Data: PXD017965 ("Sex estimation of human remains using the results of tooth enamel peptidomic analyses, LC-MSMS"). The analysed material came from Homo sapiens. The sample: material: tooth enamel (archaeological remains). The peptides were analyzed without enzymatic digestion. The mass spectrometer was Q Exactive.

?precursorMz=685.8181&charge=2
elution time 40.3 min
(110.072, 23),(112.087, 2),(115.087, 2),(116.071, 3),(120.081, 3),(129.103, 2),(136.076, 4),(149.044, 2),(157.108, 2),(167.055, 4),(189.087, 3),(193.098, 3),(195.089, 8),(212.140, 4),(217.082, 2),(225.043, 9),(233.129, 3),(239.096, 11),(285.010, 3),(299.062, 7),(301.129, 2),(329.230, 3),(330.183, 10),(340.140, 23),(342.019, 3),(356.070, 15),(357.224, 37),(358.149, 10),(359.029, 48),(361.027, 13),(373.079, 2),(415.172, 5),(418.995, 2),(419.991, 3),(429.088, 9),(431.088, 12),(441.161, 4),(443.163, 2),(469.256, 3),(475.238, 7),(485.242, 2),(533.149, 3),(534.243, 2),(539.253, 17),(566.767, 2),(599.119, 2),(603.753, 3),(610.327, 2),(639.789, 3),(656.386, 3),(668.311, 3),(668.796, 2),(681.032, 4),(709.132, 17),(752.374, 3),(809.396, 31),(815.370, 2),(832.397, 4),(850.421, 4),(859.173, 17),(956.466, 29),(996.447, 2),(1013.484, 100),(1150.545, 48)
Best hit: GYHGFGGRPPYY 0.99
Mods: none
Precursor error: +0.9 ppm
Matched intensity: 51%
Protein: Enamelin (ENAM, Q9NRM1)
Location: 204-215
Observed mass: 1369.622 Da
Fragment ions: imm H = 110.072; imm R-NH3 = 112.087; imm F = 120.081; imm Y = 136.076; a2 = 193.098; HG internal = 195.089; b6-H2O^2 = 301.129; b3-H2O = 340.140; b3 = 358.149; b4 = 415.172; y4 = 539.253; y6 = 752.374; y7 = 809.396; b8-NH3 = 815.370; b8 = 832.397; y8 = 956.466; y9-NH3 = 996.447; y9 = 1013.484; y10 = 1150.545